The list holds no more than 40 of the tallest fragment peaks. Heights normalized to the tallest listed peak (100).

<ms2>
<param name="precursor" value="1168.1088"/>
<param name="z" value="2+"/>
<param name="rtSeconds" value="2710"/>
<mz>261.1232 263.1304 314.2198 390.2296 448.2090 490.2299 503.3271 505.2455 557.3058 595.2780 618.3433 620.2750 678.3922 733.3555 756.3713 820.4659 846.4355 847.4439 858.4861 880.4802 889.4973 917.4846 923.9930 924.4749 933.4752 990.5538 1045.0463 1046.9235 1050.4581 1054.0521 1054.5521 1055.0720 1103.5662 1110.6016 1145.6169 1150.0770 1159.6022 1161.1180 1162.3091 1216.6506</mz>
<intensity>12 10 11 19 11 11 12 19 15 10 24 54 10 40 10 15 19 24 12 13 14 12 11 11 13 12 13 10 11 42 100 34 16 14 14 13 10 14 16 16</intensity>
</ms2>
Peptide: DIPYMLISSVAQQGLTDLKDK, 0.99
Molecular formula: C103H171N25O34S
Bonds covered: 13 of 20
Neutral mass: 2334.203 Da
Order not fixed by the main ion series: P3-Y4, S9-V10, G14-T16, K19-K21
Fragment ions:
390.2296,y3
503.3271,y4
618.3433,y5
889.4973,y8
1145.6169,y10
1216.6506,y11
858.4861,y16++
923.9930,y17++
1054.0521,y19++
1110.6016,y20++
620.2750,b5
733.3555,b6
846.4355,b7
933.4752,b8
1045.0463,y19-H2O++
1159.6022,p-NH3++
261.1232,PY internal
505.2455,IPYM internal
1054.5521,y19++ M+1

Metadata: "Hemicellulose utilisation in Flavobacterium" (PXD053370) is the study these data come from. organism=Flavobacterium sp. F52. Recorded for this sample: strain: DSM2064 (UW101); material: whole cells; medium: minimal A medium with xyloglucan. The sample was digested using trypsin. Instrument = Orbitrap Fusion.